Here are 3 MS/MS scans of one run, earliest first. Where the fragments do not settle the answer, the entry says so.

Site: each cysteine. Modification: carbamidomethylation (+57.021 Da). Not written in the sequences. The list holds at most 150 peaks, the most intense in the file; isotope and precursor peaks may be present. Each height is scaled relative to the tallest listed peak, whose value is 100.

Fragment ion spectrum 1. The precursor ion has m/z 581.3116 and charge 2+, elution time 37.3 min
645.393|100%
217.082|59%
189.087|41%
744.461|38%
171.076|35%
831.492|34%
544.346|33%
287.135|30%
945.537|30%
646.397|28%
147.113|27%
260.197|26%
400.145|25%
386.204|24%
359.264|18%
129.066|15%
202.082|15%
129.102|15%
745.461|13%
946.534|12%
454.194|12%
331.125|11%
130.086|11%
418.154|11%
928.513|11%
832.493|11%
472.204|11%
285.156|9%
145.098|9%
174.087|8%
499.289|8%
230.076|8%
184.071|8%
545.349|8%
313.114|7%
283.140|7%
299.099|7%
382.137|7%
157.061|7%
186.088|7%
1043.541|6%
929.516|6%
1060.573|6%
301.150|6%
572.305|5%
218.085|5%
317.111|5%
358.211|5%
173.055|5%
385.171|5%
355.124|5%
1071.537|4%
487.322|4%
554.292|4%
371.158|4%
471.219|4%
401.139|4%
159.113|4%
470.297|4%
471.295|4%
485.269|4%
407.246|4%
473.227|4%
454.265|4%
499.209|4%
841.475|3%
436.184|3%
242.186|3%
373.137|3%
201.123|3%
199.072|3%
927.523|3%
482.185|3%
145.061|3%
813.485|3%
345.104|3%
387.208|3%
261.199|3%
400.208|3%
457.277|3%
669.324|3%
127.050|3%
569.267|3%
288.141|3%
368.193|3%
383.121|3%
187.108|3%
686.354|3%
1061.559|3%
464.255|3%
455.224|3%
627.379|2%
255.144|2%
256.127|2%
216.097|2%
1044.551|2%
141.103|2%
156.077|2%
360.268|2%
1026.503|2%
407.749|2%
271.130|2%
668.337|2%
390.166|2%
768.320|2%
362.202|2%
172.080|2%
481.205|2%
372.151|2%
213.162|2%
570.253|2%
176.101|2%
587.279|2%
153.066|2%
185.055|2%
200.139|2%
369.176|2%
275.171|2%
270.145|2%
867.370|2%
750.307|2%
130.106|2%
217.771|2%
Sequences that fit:
1. TDNSVTGQVLK (confidence 99%)
Calculated monoisotopic mass: 1160.6037 Da
Cleavages seen: 9 of 10
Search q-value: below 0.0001
Observed mass: 1160.609 Da
Order taken from the database: T1-D2
Fragment annotation: 129.102 = y1-H2O | 130.086 = y1-NH3 | 130.106 = y1-H2O isotope | 147.113 = y1 | 159.113 = int(SV-CO) | 174.087 = int(NS-CO) | 184.071 = int(NS-H2O) | 186.088 = int(GQ) | 187.108 = int(SV) | 189.087 = a2 | 199.072 = b2-H2O | 201.123 = int(VT) | 202.082 = int(NS) | 213.162 = int(VL) | 217.082 = b2 | 218.085 = b2 isotope | 230.076 = int(DN) | 242.186 = y2-H2O | 260.197 = y2 | 261.199 = y2 isotope | 283.140 = int(NSV-H2O) | 285.156 = int(GQV) | 287.135 = int(TGQ) | 299.099 = int(DNS-H2O) | 301.150 = int(NSV) | 313.114 = b3-H2O | 317.111 = int(DNS) | 331.125 = b3 | 359.264 = y3 | 360.268 = y3 isotope | 386.204 = int(VTGQ) | 387.208 = int(VTGQ) isotope | 400.145 = b4-H2O | 407.246 = y8-H2O^2+ | 407.749 = y8-H2O^2+ isotope | 418.154 = b4 | 470.297 = y4-NH3 | 487.322 = y4 | 499.209 = b5-H2O | 544.346 = y5 | 545.349 = y5 isotope | 572.305 = parent-H2O^2+ | 627.379 = y6-H2O | 645.393 = y6 | 646.397 = y6 isotope | 744.461 = y7 | 745.461 = y7 isotope | 813.485 = y8-H2O | 831.492 = y8 | 832.493 = y8 isotope | 927.523 = y9-H2O | 928.513 = y9-NH3 | 929.516 = y9-NH3 isotope | 945.537 = y9 | 946.534 = y9 isotope | 1043.541 = y10-NH3 | 1044.551 = y10-NH3 isotope

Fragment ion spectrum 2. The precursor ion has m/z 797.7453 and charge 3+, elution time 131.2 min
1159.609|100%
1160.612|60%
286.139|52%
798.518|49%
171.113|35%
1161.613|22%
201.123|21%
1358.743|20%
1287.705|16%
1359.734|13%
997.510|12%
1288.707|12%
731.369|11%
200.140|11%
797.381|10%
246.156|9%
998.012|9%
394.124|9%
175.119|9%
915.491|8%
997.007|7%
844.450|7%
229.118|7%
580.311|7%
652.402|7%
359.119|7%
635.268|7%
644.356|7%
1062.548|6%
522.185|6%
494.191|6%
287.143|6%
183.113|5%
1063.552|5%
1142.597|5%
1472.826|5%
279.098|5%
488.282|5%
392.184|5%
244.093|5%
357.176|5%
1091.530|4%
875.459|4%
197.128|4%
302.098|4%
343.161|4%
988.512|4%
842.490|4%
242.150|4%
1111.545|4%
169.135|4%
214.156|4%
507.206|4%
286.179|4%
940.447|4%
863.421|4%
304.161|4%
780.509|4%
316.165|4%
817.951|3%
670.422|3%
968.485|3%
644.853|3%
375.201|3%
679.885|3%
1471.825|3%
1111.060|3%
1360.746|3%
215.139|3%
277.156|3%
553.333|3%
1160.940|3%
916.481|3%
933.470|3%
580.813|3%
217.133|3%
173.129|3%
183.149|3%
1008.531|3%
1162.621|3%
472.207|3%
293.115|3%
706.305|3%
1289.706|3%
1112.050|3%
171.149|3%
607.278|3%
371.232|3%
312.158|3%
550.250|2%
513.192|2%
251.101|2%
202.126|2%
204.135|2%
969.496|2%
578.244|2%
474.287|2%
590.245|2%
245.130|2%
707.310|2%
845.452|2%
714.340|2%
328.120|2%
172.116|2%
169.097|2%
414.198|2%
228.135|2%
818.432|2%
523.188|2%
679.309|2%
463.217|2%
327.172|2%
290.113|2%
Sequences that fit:
1. GLDLGADDYLAKPFALNELEAR (confidence 99%)
Calculated monoisotopic mass: 2390.2118 Da
Cleavages seen: 18 of 21
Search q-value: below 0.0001
Observed mass: 2390.214 Da
Order taken from the database: G1-L2, A6-D7, N17-E18
Fragment annotation: 171.113 = b2 | 172.116 = b2 isotope | 175.119 = y1 | 200.140 = int(AK) | 201.123 = int(LD-CO) | 202.126 = int(LD-CO) isotope | 217.133 = int(PF-CO) | 228.135 = int(LN) | 229.118 = int(LD) | 242.150 = int(LGA) | 244.093 = int(NE) | 245.130 = int(PF) | 246.156 = y2 | 251.101 = int(DY-CO) | 277.156 = int(YL) | 279.098 = int(DY) | 286.139 = b3 | 287.143 = b3 isotope | 302.098 = int(ADD) | 316.165 = int(PFA) | 357.176 = int(LNE) | 359.119 = int(GADD) | 375.201 = y3 | 392.184 = int(DYL) | 394.124 = int(DDY) | 463.217 = int(DYLA) | 488.282 = y4 | 507.206 = int(DDYL) | 580.311 = y10^2+ | 580.813 = y10^2+ isotope | 644.356 = y11^2+ | 644.853 = y11^2+ isotope | 714.340 = y6-NH3 | 731.369 = y6 | 817.951 = y14^2+ | 844.450 = y7 | 845.452 = y7 isotope | 875.459 = y15^2+ | 915.491 = y8 | 968.485 = y17^2+ | 997.007 = y18^2+ | 997.510 = y18^2+ isotope | 998.012 = y18^2+ 2nd isotope | 1062.548 = y9 | 1063.552 = y9 isotope | 1111.060 = y20^2+ | 1159.609 = y10 | 1160.612 = y10 isotope | 1161.613 = y10 2nd isotope | 1162.621 = y10 3rd isotope | 1287.705 = y11 | 1288.707 = y11 isotope | 1289.706 = y11 2nd isotope | 1358.743 = y12 | 1471.825 = y13 | 1472.826 = y13 isotope

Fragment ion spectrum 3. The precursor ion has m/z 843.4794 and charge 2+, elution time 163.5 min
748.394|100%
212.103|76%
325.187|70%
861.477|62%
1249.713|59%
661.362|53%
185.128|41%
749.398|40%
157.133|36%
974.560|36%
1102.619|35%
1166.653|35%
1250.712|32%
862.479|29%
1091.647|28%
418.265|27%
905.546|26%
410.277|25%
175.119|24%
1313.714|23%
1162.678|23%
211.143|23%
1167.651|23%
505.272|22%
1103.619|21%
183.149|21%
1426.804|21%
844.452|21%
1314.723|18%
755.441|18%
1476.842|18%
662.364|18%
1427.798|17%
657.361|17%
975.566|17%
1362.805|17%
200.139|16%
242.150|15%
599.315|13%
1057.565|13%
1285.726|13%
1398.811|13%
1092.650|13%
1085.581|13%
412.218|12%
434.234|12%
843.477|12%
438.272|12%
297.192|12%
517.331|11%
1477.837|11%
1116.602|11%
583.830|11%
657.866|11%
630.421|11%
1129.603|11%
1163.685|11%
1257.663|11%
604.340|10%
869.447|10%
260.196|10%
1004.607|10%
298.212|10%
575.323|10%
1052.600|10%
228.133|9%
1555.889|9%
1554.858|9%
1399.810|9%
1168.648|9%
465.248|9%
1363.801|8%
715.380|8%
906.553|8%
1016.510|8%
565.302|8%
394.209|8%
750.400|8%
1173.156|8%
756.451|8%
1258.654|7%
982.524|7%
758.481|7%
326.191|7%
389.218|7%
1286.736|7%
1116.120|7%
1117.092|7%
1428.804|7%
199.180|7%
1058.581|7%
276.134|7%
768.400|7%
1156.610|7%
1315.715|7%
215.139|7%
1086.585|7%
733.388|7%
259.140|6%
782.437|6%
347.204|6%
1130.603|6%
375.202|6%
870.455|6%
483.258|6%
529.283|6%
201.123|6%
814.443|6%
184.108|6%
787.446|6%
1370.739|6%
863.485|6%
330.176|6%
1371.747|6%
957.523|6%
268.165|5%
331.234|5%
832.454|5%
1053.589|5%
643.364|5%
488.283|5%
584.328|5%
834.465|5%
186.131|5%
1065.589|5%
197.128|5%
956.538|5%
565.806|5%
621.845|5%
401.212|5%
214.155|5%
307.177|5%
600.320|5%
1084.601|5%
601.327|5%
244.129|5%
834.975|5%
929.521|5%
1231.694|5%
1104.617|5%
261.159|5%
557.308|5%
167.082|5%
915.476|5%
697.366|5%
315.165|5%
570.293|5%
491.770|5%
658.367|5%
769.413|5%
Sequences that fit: unassigned
Observed mass: 1684.944 Da
A peptide near this m/z would explain some peaks: ALLTAERPSLNFLQLLSGVASATR (3+, m/z 843.48): 175.119 = y1 | 185.128 = b2 | 298.212 = b3 | 347.204 = y3 | 434.234 = y4 | 505.272 = y5 | 604.340 = y6 | 661.362 = y7 | 748.394 = y8 | 755.441 = b7 | 861.477 = y9 | 974.560 = y10 | 1102.619 = y11 | 1166.653 = b11 | 1313.714 = b12 | 1426.804 = b13 | 1554.858 = b14

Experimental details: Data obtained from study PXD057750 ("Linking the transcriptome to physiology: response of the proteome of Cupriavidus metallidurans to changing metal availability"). The sample was sourced from Cupriavidus metallidurans CH34. The sample: medium: Tris-buffered mineral salt medium with sodium gluconate. Digestion of the proteins employed trypsin. MS instrument: Orbitrap Exploris 480 | fragmentation: HCD.